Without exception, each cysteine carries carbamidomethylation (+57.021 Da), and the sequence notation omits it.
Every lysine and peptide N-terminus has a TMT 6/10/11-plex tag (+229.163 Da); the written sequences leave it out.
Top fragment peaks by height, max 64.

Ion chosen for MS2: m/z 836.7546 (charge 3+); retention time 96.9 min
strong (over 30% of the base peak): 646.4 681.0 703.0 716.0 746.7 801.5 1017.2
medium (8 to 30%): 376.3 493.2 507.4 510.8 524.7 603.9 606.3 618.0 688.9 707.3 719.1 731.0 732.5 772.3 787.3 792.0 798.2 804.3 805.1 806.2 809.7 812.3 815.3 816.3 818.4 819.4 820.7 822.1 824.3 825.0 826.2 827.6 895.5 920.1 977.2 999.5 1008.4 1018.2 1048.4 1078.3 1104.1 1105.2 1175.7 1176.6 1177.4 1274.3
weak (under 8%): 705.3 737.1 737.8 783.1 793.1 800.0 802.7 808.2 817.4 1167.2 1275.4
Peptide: CKPGFWGLSPSNPEGCTR
Posterior probability: 0.99
Modifications: only the fixed ones; Molecular formula: C104[13C]8H172N28[15N]2O31S2; Calculated monoisotopic mass: 2507.2455 Da; Explained intensity: 42%; Backbone bonds with an ion: 10 of 17; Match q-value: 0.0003; From protein: Laminin subunit alpha-5 (LAMA5, O15230); Protein positions: 758-775; Protein's organism: Homo sapiens
Identified fragments:
524.7 → b5++
603.9 → y5-H2O
646.4 → b7++
703.0 → b8++
719.1 → y6
731.0 → y13++
737.1 → b9-H2O++
746.7 → b9++
804.3 → y14++
895.5 → b12++
920.1 → y8
1008.4 → b14++
1017.2 → y9
1018.2 → y9 isotope
1048.4 → b5
1104.1 → y10
1105.2 → y10 isotope
1167.2 → b17++
1274.3 → y12
1275.4 → y12 isotope

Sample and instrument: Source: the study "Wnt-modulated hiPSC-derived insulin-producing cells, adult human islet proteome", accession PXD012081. Material from Homo sapiens was analysed. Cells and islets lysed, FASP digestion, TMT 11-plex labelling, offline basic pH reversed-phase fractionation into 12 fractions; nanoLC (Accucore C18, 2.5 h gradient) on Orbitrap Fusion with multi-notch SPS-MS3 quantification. Sample conditions: run type: fraction series; material: hiPSC-derived pancreatic endocrine cells and adult pancreatic islets (mixed in TMT pool); extract: basic pH reversed-phase peptide fraction. Digest: trypsin. Run on Orbitrap Fusion, fragmented with CID. Fragment tolerance: 0.5 m/z.